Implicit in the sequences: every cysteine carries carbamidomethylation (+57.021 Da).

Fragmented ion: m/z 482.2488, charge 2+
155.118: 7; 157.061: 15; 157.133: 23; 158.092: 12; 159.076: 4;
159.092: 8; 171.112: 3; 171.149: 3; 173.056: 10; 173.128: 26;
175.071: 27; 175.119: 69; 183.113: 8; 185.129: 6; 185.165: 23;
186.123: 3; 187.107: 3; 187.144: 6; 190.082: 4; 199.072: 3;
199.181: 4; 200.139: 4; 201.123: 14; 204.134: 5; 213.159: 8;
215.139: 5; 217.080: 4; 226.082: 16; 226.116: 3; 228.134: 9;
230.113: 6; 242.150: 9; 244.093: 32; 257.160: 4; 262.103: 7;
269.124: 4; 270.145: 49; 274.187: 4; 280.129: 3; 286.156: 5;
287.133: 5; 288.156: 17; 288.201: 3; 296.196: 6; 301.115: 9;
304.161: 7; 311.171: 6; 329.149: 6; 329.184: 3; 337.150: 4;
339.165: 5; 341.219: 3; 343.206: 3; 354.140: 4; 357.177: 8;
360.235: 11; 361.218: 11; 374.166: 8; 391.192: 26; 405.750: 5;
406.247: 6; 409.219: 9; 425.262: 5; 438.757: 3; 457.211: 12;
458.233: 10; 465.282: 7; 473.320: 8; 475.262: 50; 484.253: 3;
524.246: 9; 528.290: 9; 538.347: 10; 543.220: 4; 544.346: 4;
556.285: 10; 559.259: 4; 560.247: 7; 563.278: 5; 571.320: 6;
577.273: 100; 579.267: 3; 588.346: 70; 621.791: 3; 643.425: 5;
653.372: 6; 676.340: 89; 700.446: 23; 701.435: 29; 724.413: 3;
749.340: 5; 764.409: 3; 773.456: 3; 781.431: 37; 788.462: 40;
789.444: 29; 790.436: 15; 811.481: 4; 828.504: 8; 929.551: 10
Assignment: SSIVWSER (firm, 99%)
Mods: none
Molecular formula: C42H66N12O14
Calculated monoisotopic mass: 962.4821 Da
Precursor mass error: +0.9 ppm
Share of listed intensity explained: 35%
Bonds covered: 6 of 7
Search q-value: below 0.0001
Protein match: Ubiquinone biosynthesis hydroxylase, UbiH/UbiF/VisC/COQ6 family (SPO3419, Q5LMZ3)
Taxon: Ruegeria pomeroyi
Order not fixed by the main ion series: none
Assigned peaks: 175.119: y1, 304.161: y2, 391.192: y3, 577.273: y4, 676.340: y5, 175.071: b2, 288.156: b3, 158.092: y1-NH3, 287.133: y2-NH3, 374.166: y3-NH3, 559.259: y4-H2O, 560.247: y4-NH3, 157.061: b2-H2O, 270.145: b3-H2O, 159.092: immonium W

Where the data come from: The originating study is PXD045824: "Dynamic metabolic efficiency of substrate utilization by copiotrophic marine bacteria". The study covers Alteromonas macleodii and Ruegeria pomeroyi DSS-3. Sample details: strain: DSS-3; material: cells; medium: glucose + acetate. Protease used: trypsin. Source instrument: Orbitrap Fusion.